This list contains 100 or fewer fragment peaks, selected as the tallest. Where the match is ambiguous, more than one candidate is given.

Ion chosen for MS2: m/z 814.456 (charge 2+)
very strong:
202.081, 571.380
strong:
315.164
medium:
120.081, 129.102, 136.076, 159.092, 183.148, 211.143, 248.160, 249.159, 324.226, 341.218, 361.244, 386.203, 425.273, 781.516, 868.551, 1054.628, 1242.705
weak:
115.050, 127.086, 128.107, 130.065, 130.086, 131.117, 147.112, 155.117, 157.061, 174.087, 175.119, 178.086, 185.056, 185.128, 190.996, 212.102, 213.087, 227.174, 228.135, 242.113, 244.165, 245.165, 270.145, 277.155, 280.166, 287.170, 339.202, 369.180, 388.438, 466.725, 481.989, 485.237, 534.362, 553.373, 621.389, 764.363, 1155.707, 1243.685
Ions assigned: {"129.102": "y1-H2O", "130.086": "y1-NH3", "147.112": "y1", "159.092": "imm(W)", "174.087": "a2", "183.148": "int(PI-CO)", "185.056": "b2-NH3", "185.128": "int(IA)", "202.081": "b2", "211.143": "int(PI)", "227.174": "int(LI)", "228.135": "int(NI)", "248.160": "y2", "287.170": "a3", "315.164": "b3", "324.226": "int(IPL)", "361.244": "y3", "369.180": "b4-NH3", "386.203": "b4", "425.273": "int(PLIT)", "534.362": "int(PIPLI)", "553.373": "y5-H2O", "571.380": "y5", "781.516": "y7", "868.551": "y8", "1054.628": "y9", "1242.705": "y11"}
Best match: SNIASTWSPIPLITK (99%)
PTMs: none; Formula: C75H122N18O22; Explained intensity: 78%; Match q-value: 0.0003; Measured neutral mass: 1626.897 Da

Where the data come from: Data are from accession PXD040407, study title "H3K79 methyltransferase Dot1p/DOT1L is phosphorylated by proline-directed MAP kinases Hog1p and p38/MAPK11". The analysed material came from Saccharomyces cerevisiae. Sample conditions: material: purified Dot1p protein (gel band). Protease: trypsin. These spectra were measured on Q Exactive HF.